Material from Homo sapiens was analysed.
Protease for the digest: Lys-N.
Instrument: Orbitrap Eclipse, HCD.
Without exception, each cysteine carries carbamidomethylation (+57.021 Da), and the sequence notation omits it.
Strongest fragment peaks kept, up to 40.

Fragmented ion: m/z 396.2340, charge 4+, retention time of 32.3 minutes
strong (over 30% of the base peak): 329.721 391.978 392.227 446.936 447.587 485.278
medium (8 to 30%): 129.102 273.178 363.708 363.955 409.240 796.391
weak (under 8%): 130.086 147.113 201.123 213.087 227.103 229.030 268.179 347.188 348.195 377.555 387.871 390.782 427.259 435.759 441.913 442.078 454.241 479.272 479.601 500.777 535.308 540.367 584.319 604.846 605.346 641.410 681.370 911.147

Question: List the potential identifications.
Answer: KDLRAQPDTLRRL (confidence 0.99)

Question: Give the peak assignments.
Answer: 485.28 (y12+++), 446.94 (y11+++), 391.98 (p-NH3++++), 329.72 (y5++), 392.23 (p-NH3++++ isotope), 409.24 (y10+++), 435.76 (y7++), 535.31 (y9++), 348.20 (b6-NH3++), 605.35 (y10-NH3++ isotope), 604.85 (y10-NH3++), 641.41 (y5-NH3+), 213.09 (int PD), 227.10 (b2-NH3+)

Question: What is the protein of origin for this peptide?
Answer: Rho-related GTP-binding protein RhoG (RHOG, P84095), residues 117 to 129.